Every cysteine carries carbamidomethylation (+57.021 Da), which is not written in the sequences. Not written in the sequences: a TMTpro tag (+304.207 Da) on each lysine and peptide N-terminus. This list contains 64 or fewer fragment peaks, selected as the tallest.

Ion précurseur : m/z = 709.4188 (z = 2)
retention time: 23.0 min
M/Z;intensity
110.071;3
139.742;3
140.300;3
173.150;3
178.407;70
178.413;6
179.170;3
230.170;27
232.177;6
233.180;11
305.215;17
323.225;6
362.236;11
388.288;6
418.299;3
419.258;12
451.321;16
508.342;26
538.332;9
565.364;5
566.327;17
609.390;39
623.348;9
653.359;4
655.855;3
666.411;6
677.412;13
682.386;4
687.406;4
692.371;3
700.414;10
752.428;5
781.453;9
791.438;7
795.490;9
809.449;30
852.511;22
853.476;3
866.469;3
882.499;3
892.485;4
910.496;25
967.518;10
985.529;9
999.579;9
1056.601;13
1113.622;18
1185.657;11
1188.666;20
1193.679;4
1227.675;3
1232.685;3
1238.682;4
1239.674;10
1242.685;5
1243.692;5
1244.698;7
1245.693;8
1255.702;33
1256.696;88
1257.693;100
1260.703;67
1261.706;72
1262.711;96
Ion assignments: 451.321 (y1), 508.342 (y2), 565.364 (y3), 666.411 (y4), 852.511 (y6), 999.579 (y7), 419.258 (b1), 566.327 (b2), 653.359 (b3), 752.428 (b4), 853.476 (b5), 910.496 (b6), 967.518 (b7), 892.485 (b6-H2O), 538.332 (a2), 882.499 (a6), 700.414 (p-H2O++), 305.215 (whole tag)
Peptide: NFSVTGGK
Confidence: almost certain
Calculated monoisotopic mass: 1416.8222 Da | Error: +0.6 ppm | Bonds covered: 7 of 7 | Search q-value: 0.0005 | Residues whose order the peaks leave open: none

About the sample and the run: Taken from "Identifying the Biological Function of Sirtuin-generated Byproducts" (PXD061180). This sample is of Homo sapiens origin. Protease used: trypsin. Setup: Orbitrap Fusion Lumos, HCD.